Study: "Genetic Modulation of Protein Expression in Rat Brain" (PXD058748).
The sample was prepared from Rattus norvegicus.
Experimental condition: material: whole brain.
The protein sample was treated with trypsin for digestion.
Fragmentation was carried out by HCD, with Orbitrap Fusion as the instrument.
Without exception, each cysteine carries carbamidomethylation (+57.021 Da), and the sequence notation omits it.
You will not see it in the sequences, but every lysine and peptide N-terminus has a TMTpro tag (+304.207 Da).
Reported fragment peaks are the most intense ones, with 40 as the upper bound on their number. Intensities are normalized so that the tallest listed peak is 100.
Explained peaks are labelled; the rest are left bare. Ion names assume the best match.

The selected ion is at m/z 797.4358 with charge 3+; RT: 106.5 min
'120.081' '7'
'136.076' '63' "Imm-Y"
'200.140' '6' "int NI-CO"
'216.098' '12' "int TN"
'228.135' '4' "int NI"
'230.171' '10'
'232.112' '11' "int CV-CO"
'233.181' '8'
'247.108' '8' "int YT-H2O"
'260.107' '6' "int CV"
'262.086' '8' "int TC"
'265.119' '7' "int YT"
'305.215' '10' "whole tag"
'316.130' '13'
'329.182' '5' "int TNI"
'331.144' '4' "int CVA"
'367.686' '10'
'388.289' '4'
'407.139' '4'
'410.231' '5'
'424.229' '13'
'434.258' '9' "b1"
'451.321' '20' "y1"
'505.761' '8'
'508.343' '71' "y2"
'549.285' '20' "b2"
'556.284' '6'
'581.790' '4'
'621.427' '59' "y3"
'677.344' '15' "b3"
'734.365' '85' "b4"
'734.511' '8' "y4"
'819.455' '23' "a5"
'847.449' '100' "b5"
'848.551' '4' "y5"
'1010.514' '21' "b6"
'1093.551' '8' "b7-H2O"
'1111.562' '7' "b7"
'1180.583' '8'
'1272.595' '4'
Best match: EDQGIYTCVATNILGK (0.99)
Mods: only the fixed ones | Formula: C92[13C]14H174N22[15N]4O33S | Mass error: +2.0 ppm | Intensity explained: 85% | Backbone bonds with an ion: 12 of 15 | Protein: Neurofascin (Nfasc, P97685) | Position in protein: 494-509 | Taxon: Rattus norvegicus | Residues the ladder does not order: C8-T11